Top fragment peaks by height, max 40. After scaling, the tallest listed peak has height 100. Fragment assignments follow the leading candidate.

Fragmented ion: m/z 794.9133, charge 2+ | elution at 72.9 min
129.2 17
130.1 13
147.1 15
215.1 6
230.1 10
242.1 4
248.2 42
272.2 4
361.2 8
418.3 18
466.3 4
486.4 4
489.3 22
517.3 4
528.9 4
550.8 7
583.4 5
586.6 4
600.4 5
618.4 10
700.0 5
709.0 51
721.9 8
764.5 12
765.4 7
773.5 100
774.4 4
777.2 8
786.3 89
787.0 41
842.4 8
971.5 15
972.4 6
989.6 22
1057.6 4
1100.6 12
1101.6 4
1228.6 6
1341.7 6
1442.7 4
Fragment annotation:
y1 +K: 147.1
y2 +T: 248.2
y3 +L: 361.2
y4 +G: 418.3
y5 +A: 489.3
y6 +E: 618.4
y9 +ELE: 989.6
y13 2+: 709.0
b7: 842.4
b8 +E: 971.5
b9 +E: 1100.6
b9 2+: 550.8
b11 +AG: 1228.6
b12 +L: 1341.7
b13 +T: 1442.7
b13 2+: 721.9
y1-H2O: 129.2
y2-H2O: 230.1
y13-H2O 2+: 700.0
b5-NH3: 583.4
precursor-H2O 2+: 786.3
b9 13C: 1101.6
Candidates: {"(carb)-ETGLRELEEAGLTK": 0.80}

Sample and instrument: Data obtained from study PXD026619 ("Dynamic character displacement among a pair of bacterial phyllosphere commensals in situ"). Organisms in this study: Rhizobium sp. Leaf68 and Sphingomonas sp. Leaf257. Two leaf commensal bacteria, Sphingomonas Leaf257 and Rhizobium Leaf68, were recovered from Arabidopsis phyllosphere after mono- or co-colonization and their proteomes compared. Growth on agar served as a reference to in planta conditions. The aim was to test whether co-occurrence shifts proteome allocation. The proteins had been digested by trypsin. The instrument was Orbitrap Fusion, and the fragmentation method was HCD. MS2 resolution: low (0.5 m/z tolerance).